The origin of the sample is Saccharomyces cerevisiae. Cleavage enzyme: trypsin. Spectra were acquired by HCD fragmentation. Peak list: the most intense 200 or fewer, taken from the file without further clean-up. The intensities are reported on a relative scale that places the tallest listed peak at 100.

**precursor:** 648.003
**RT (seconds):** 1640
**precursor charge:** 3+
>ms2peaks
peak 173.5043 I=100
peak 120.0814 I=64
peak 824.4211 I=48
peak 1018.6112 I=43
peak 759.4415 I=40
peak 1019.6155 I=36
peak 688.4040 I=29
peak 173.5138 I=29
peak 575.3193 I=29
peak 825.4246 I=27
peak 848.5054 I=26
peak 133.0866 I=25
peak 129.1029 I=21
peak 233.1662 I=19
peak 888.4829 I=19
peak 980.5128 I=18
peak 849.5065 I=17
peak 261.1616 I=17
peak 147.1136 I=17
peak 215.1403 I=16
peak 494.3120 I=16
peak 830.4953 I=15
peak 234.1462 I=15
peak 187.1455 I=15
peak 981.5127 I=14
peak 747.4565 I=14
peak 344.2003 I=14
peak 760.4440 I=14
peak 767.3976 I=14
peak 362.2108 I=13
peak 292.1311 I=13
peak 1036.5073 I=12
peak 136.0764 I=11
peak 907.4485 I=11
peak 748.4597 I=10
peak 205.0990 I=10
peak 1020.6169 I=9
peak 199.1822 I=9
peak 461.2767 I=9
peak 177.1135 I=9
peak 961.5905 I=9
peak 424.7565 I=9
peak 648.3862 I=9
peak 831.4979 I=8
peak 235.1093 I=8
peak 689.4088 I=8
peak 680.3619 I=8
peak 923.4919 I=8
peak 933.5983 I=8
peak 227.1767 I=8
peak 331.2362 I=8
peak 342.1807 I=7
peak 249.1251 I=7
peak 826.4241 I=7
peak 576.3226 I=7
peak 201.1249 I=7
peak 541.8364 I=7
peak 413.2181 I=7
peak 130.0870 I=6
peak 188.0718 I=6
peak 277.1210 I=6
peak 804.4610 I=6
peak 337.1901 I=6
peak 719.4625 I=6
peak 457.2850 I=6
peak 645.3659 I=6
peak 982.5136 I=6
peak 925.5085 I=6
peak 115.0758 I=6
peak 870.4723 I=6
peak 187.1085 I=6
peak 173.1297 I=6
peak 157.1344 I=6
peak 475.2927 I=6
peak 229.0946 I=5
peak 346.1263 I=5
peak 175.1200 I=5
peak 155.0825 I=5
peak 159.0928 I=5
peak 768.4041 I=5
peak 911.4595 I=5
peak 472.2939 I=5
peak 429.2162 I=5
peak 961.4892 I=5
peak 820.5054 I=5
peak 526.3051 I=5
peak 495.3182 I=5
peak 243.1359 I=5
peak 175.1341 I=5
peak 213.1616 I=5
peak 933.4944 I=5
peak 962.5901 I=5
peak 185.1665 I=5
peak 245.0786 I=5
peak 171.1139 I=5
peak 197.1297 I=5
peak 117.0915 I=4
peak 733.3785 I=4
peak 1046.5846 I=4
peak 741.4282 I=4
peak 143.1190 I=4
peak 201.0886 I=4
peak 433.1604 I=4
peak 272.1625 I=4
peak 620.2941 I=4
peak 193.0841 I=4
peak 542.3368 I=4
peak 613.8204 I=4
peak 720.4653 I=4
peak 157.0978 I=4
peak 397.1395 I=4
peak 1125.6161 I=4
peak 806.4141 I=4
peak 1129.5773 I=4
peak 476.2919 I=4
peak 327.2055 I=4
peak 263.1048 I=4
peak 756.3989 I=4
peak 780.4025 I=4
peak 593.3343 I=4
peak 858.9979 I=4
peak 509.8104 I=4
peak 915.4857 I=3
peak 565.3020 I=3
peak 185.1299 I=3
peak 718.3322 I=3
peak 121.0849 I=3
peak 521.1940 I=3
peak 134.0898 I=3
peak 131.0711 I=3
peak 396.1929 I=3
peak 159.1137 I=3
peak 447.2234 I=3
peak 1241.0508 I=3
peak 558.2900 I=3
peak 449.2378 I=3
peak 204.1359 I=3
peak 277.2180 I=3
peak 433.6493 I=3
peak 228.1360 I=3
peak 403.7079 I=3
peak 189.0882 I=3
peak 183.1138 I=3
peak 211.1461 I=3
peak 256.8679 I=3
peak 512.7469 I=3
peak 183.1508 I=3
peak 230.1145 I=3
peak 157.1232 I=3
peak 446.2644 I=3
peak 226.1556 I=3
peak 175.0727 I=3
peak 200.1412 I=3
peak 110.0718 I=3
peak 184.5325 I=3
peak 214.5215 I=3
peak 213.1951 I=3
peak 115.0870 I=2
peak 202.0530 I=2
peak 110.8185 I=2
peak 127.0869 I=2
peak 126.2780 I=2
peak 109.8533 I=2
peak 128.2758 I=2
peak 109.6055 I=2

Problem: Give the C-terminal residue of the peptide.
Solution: Lysine, symbol K.

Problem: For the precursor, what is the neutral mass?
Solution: 1940.987 Da, found by subtracting 1.00728 from the m/z and multiplying the difference by 3.

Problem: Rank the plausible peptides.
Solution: IFTLSTEDFEAINNISK
Conf.: 99%

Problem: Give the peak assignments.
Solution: 120.0814 -> imm F, 121.0849 -> imm F isotope, 129.1029 -> y1-H2O, 130.0870 -> y1-NH3, 147.1136 -> y1, 233.1662 -> a2, 234.1462 -> y2, 261.1616 -> b2, 342.1807 -> int. INN, 344.2003 -> b3-H2O, 346.1263 -> int. TED, 362.2108 -> b3, 413.2181 -> int. AINN, 433.1604 -> int. STED, 457.2850 -> b4-H2O, 461.2767 -> y4, 475.2927 -> b4, 476.2919 -> b4 isotope, 521.1940 -> int. EDFE, 558.2900 -> y5-NH3, 575.3193 -> y5, 576.3226 -> y5 isotope, 645.3659 -> b6-H2O, 688.4040 -> y6, 689.4088 -> y6 isotope, 741.4282 -> y7-H2O, 759.4415 -> y7, 760.4440 -> y7 isotope, 870.4723 -> y8-H2O, 888.4829 -> y8, 907.4485 -> b8, 1036.5073 -> b9-H2O